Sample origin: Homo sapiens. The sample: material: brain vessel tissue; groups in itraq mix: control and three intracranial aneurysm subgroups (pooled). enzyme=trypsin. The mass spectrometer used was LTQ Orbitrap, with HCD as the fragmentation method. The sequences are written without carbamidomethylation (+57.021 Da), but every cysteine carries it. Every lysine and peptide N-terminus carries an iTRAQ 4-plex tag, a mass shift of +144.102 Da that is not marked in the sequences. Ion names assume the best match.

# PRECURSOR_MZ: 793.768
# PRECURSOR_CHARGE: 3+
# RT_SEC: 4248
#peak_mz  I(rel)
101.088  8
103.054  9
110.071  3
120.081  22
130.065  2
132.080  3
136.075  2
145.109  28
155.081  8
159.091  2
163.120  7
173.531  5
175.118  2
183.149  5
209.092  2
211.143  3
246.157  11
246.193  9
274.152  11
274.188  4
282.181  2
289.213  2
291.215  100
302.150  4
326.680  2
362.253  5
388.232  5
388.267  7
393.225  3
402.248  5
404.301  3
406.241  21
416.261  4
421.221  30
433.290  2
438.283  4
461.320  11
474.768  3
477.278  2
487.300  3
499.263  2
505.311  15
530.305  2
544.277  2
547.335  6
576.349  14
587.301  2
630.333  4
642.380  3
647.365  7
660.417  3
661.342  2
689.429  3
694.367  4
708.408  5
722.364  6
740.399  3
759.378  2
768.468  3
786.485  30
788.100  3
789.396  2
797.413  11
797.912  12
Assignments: y1 (291.215), y6 (786.485), b2 (421.221), whole tag (145.109), imm. F (120.081), y2 (406.241), y3 (505.311), y4 (576.349), b11^2+ M+1 (797.912), b1 (274.152), a1 (246.157), b11^2+ (797.413), int PG (155.081), b5 (722.364), int PL-28 (183.149), y2-18 (388.232), y10^2+ (708.408), a5 (694.367), int NQKD (630.333), y1-17 (274.188), int FPG (302.150), precursor-17^3+ (788.100), y3-18 (487.300), y9-18^2+ (642.380), a2 (393.225), int PL (211.143), y5 (689.429), y6-18 (768.468), int PGFLE (544.277), int PLA (282.181)
Top candidate: EFPGFLENQKDPLAVDK, probability 99%
Monoisotopic mass: 2378.2847 Da
Matched intensity: 73%
Cleavages seen: 10 of 16
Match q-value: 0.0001
Protein: Protein S100-A10 (S100A10, P60903)
Protein positions: 38-54
Taxon: Homo sapiens